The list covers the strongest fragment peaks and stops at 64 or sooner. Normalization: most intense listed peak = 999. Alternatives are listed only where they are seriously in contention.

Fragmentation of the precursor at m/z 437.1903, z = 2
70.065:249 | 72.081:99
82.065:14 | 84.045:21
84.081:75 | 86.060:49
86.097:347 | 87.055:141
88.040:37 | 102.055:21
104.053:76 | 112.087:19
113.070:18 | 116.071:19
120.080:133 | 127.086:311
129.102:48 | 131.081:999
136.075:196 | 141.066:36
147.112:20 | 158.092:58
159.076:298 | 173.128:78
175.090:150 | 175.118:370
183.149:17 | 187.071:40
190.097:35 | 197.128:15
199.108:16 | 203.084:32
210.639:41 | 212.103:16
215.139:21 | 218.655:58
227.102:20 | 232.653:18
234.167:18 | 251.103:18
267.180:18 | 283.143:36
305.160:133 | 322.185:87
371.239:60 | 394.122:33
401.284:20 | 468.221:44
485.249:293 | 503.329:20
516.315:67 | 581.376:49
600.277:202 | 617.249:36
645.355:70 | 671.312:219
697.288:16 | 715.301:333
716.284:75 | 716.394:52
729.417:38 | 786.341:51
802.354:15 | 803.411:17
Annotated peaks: 88.040 (Imm-D); 112.087 (Imm-R-NH3); 120.080 (Imm-F); 131.081 (a2); 136.075 (Imm-Y); 141.066 (b2-H2O); 158.092 (y1-NH3); 159.076 (b2); 175.118 (y1); 187.071 (AD internal); 305.160 (y2-NH3); 322.185 (y2); 394.122 (DDY internal); 468.221 (y3-NH3); 485.249 (y3); 600.277 (y4); 697.288 (y5-H2O); 715.301 (y5); 786.341 (y6)
Leading candidate: SADDYFR (secure, 99%)
PTMs: none
Elemental formula: C38H52N10O14
Monoisotopic mass: 872.3664 Da
Mass error: -0.5 ppm
Organism: Mytilus edulis
Neutral mass: 872.366 Da

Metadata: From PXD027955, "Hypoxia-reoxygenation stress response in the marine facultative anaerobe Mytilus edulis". Sampled organism(s): Mytilus edulis. Recorded for this sample: material: digestive gland mitochondria; extract: phosphoprotein enrichment; treatment: normoxic control. Proteolysis: trypsin. For these measurements the instrument was Q Exactive.